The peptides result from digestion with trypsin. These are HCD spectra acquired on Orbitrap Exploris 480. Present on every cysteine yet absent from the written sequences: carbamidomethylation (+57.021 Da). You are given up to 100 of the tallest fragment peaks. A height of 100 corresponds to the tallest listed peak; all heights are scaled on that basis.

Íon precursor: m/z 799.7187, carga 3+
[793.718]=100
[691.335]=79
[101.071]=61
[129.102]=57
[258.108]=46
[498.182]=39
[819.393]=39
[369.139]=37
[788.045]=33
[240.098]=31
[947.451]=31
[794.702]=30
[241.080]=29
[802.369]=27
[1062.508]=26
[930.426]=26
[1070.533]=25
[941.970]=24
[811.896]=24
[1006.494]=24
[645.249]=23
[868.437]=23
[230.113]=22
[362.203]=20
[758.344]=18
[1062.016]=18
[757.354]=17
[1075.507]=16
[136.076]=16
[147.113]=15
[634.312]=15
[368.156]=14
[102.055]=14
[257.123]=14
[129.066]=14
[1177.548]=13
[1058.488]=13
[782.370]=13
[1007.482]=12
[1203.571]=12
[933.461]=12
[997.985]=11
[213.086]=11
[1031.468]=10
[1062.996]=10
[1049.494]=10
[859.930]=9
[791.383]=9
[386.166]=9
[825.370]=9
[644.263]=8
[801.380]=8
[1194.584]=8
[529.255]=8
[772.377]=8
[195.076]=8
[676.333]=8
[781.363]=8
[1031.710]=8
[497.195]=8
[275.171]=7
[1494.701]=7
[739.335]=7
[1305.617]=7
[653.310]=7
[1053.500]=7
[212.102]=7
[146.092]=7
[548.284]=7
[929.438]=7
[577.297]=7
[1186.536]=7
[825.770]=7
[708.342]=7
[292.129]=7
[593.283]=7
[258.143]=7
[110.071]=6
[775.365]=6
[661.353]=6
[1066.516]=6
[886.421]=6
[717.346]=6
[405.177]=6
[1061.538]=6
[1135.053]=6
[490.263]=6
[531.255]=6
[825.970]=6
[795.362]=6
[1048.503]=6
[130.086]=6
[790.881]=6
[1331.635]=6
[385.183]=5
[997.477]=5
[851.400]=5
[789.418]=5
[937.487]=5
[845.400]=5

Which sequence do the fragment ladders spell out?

The precursor at m/z 799.7187 with charge 3+ has a neutral mass of 2396.134 Da.

y ladder as read from the C-terminus, with water plus a proton (19.018) as the base:
y1 147.113: +128.095 = K
y2 275.171: +128.058 = Q
y3 362.203: +87.032 = S
y4 490.263: +128.060 = Q
y5 577.297: +87.034 = S
y6 634.312: +57.015 = G
y7 691.335: +57.023 = G
y8 819.393: +128.058 = Q
y9 947.451: +128.058 = Q
y10 1075.507: +128.056 = Q
y11 1203.571: +128.064 = Q
y12 1331.635: +128.064 = Q
y13 1494.701: +163.066 = Y
End of the y ladder to MH+: 902.44 = a stretch of undetermined residues

The b ladder begins at 1.007 (a proton) and is read from the N-terminus:
b2 258.108: +257.101 = maybe A + W, or C(+57.02) + P, or E + Q; order not shown
b3 386.166: +128.058 = Q
b ion 775.365: +389.199 = a stretch of undetermined residues
b ion 1066.516: +291.151 = maybe K + Y; order not shown
b ion 1194.584: +128.068 = Q

Given the precursor mass, the b ion at 775.365 and the y ion at 1494.701 break bonds that are 128.08 apart: K

Reading, N- to C-terminus: (257.101 Da)Q(389.199 Da)KYQQQQQGGSQSQK (unresolved stretches are given as masses).

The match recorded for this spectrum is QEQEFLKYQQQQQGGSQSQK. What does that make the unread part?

257.101 Da is QE, whose residues add up to 257.101.
389.199 Da is EFL, whose residues add up to 389.195.
The whole peptide comes to 2396.136 Da, against 2396.134 measured.

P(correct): 0.99
Peak identities: 147.11 y1 +K | 275.17 y2 +Q | 362.20 y3 +S | 490.26 y4 +Q | 577.30 y5 +S | 634.31 y6 +G | 691.34 y7 +G | 819.39 y8 +Q | 947.45 y9 +Q | 1075.51 y10 +Q | 1203.57 y11 +Q | 1331.64 y12 +Q | 1494.70 y13 +Y | 811.90 y14(2+) +K | 868.44 y15(2+) +L | 941.97 y16(2+) +F | 1006.49 y17(2+) +E | 1070.53 y18(2+) +Q | 1135.05 y19(2+) +E | 258.11 b2 +QE | 386.17 b3 +Q | 775.37 b6 +EFL | 1066.52 b8 +KY | 1194.58 b9 +Q | 129.10 y1-H2O | 130.09 y1-NH3 | 258.14 y2-NH3 | 801.38 y8-H2O | 802.37 y8-NH3 | 929.44 y9-H2O | 930.43 y9-NH3 | 1058.49 y10-NH3 | 529.26 y10-H2O(2+) | 1186.54 y11-NH3 | 593.28 y11-H2O(2+) | 739.34 y13-NH3(2+) | 859.93 y15-NH3(2+) | 933.46 y16-NH3(2+) | 997.48 y17-H2O(2+) | 997.99 y17-NH3(2+) | 1062.02 y18-NH3(2+) | 240.10 b2-H2O | 241.08 b2-NH3 | 368.16 b3-H2O | 369.14 b3-NH3 | 497.20 b4-H2O | 498.18 b4-NH3 | 644.26 b5-H2O | 645.25 b5-NH3 | 757.35 b6-H2O | 758.34 b6-NH3 | 886.42 b7-NH3 | 1048.50 b8-H2O | 1049.49 b8-NH3 | 1177.55 b9-NH3 | 1305.62 b10-NH3 | 653.31 b10-NH3(2+) | 717.35 b11-NH3(2+) | 781.36 b12-NH3(2+) | 845.40 b13-NH3(2+) | 101.07 a1 | 230.11 a2 | 793.72 p-H2O(3+) | 257.12 int QQ | 292.13 int YQ | 385.18 int QQQ | 405.18 int QEF | 548.28 int KYQQ | 102.06 E immonium | 136.08 Y immonium | 1062.51 y18-NH3(2+)+i